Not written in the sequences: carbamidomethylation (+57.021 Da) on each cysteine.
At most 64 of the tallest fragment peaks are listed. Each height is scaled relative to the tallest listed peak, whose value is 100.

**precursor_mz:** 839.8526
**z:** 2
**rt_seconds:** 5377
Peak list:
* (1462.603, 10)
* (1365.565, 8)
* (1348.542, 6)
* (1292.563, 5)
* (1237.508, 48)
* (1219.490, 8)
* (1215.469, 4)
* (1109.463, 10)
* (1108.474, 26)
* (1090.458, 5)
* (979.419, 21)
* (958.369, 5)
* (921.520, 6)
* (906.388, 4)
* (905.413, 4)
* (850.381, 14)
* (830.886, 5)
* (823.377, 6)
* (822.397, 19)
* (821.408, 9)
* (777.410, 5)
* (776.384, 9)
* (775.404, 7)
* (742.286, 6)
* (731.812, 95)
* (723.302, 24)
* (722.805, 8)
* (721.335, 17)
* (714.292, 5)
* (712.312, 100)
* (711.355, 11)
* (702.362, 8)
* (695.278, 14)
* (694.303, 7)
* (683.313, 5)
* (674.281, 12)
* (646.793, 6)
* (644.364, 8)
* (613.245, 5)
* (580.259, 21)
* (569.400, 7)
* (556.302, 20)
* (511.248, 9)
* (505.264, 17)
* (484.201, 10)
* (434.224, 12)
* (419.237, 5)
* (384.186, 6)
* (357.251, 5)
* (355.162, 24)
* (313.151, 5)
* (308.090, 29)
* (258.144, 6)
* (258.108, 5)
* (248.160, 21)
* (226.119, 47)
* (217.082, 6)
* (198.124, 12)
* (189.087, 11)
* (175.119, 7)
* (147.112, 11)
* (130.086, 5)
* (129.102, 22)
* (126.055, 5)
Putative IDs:
* SEPQEEEESEAGETK, very strong, 99%
Mods: none | Elemental formula: C66H103N17O34 | Theoretical neutral mass: 1677.6853 Da | Backbone bonds with an ion: 11 of 14 | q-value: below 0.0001 | Residues whose order the peaks leave open: S1-E2, S9-E10, G12-E13
Fragment annotation: 147.112 = y1 | 248.160 = y2 | 434.224 = y4 | 505.264 = y5 | 721.335 = y7 | 850.381 = y8 | 979.419 = y9 | 1108.474 = y10 | 1237.508 = y11 | 1365.565 = y12 | 1462.603 = y13 | 731.812 = y13++ | 217.082 = b2 | 958.369 = b8 | 129.102 = y1-H2O | 130.086 = y1-NH3 | 1090.458 = y10-H2O | 1219.490 = y11-H2O | 1348.542 = y12-NH3 | 674.281 = y12-H2O++ | 722.805 = y13-H2O++ | 723.302 = y13-NH3++ | 189.087 = a2 | 198.124 = internal PQ-CO | 226.119 = internal PQ | 258.108 = internal QE | 355.162 = internal EPQ | 484.201 = internal EPQE | 613.245 = internal PQEEE | 742.286 = internal PQEEEE

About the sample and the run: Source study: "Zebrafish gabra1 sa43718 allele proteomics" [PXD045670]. Species sampled: Danio rerio. Experimental condition: material: whole brain homogenate. Digestion: trypsin. What were the spectra measured on? Q Exactive.